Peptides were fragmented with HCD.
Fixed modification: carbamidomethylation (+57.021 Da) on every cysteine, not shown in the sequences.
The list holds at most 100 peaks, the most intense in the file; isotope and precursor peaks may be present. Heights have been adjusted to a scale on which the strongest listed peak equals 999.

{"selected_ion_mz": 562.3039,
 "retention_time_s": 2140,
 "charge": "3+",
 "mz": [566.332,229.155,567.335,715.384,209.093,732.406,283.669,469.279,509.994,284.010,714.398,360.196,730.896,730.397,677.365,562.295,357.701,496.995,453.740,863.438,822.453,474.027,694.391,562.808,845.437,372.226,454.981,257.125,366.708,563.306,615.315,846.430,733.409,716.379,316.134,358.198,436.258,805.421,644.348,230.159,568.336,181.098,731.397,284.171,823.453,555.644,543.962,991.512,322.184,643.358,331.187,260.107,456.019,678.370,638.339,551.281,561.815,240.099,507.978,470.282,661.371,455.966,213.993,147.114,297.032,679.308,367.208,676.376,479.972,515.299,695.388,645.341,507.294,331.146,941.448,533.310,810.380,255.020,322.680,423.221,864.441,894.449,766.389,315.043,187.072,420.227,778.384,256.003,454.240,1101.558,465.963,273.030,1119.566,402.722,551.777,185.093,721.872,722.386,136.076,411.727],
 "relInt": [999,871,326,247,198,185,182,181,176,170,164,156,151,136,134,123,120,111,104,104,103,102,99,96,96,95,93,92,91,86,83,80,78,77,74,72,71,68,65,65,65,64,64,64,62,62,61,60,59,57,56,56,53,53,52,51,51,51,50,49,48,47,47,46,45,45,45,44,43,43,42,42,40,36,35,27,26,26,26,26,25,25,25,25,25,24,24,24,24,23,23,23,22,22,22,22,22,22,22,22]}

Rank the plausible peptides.
#1 QPPPLQAMQQPPPQK: 99%

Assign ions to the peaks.
566.332 is y5, 567.335 is y5 isotope, 715.384 is b7-NH3, 209.093 is b2-NH3, 732.406 is b7, 283.669 is y5^2, 469.279 is y4, 714.398 is b7-H2O, 730.896 is y13^2 isotope, 730.397 is y13^2, 677.365 is y6-NH3, 863.438 is b8, 822.453 is y7, 694.391 is y6, 845.437 is b8-H2O, 372.226 is y3, 257.125 is internal-QQ, 846.430 is b8-NH3, 733.409 is b7 isotope, 436.258 is internal-PPLQ, 805.421 is y7-NH3, 644.348 is b6-NH3, 568.336 is y5 2nd isotope, 731.397 is y13^2 2nd isotope, 284.171 is y5^2 isotope, 823.453 is y7 isotope, 991.512 is b9, 643.358 is b6-H2O, 260.107 is internal-MQ, 678.370 is y6-NH3 isotope, 638.339 is internal-PPLQAM, 470.282 is y4 isotope, 661.371 is b6, 147.114 is y1, 515.299 is b5-H2O, 507.294 is internal-PPLQA, 331.146 is internal-QAM, 533.310 is b5, 864.441 is b8 isotope, 420.227 is b4, 1101.558 is b10-H2O, 1119.566 is b10, 721.872 is y13-NH3^2, 411.727 is y7^2

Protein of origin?
TOX high mobility group box family member 4 (TOX4, O94842), residues 465 to 479.

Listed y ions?
y1, y3, y4, y5, y6, y7 and y13.

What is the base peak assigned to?
m/z 566.332 = y5; the last 5 residues (PPPQK), charge 1+.